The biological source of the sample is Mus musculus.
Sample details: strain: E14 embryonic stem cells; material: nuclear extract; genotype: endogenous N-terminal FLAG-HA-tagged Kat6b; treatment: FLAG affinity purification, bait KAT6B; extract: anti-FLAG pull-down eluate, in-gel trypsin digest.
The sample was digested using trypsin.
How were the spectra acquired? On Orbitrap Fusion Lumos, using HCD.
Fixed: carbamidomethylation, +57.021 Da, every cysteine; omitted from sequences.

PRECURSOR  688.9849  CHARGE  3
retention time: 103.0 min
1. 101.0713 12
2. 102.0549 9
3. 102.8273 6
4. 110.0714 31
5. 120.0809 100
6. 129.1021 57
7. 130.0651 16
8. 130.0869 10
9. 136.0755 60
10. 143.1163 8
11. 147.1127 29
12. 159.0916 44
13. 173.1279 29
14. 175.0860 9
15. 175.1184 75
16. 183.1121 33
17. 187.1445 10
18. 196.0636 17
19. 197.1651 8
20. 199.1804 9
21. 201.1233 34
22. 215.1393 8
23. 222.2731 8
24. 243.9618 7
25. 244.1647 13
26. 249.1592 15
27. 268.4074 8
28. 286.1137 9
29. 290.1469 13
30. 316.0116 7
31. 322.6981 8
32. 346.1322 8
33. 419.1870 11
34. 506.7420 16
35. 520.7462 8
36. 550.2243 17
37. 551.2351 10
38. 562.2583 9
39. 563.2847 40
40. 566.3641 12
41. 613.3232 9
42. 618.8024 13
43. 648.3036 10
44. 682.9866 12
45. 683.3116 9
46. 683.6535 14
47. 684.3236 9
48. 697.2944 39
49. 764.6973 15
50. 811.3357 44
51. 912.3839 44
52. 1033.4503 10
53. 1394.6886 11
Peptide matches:
1) [-17.0265]-QVDDRKEWLTNFMEDR [0.99]
Mods: cyclisation to pyroglutamate on the N-terminus
Formula: C89H133N25O30S
Calculated monoisotopic mass: 2063.9371 Da
Error: -2.0 ppm
Share of listed intensity explained: 47%
Bonds covered: 8 of 15
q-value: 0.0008
Residues whose order the peaks leave open: Q1-W8
Peaks accounted for:
| m/z | ion |
|---|---|
| 101.07 | imm. Q |
| 102.05 | imm. E |
| 120.08 | imm. F |
| 159.09 | imm. W |
| 175.12 | y(1) |
| 183.11 | a(2) |
| 187.14 | int. LT-CO |
| 215.14 | int. LT |
| 290.15 | y(2) |
| 419.19 | y(3) |
| 520.75 | b(8) 2+ |
| 550.22 | y(4) |
| 618.80 | b(10)-H2O 2+ |
| 682.99 | parent-H2O 3+ |
| 683.31 | parent-NH3 3+ |
| 697.29 | y(5) |
| 811.34 | y(6) |
| 912.38 | y(7) |